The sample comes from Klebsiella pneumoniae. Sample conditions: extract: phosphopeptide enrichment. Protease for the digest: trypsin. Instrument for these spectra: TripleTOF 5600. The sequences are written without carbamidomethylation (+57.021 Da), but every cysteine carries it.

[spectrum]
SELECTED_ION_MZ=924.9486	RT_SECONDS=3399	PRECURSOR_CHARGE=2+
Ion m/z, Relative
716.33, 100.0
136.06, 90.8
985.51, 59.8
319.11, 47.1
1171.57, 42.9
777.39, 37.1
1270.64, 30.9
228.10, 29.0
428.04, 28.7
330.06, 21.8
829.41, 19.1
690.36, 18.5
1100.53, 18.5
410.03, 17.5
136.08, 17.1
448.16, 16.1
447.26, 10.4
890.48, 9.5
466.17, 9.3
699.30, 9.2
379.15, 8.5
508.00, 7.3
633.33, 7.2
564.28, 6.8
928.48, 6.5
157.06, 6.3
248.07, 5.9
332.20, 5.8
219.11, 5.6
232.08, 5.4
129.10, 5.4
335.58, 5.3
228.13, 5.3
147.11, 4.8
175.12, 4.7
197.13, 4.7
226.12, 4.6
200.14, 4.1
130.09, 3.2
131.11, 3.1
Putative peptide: SCAFLVADGVIPSNENR, very strong
Modifications: only the fixed ones; Calculated mass: 1847.8836 Da; Mass error: -0.5 ppm; Bond coverage: 11 of 16; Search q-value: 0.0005; Measured neutral mass: 1847.883 Da; Order not shown by the fragments: S1-C2, P12-N16
Peak assignments: 175.12 [y1] | 716.33 [y6] | 829.41 [y7] | 928.48 [y8] | 985.51 [y9] | 1100.53 [y10] | 1171.57 [y11] | 1270.64 [y12] | 248.07 [b2] | 319.11 [b3] | 466.17 [b4] | 699.30 [y6-NH3] | 448.16 [b4-H2O] | 219.11 [internal AF] | 232.08 [internal CA] | 332.20 [internal AFL] | 379.15 [internal CAF]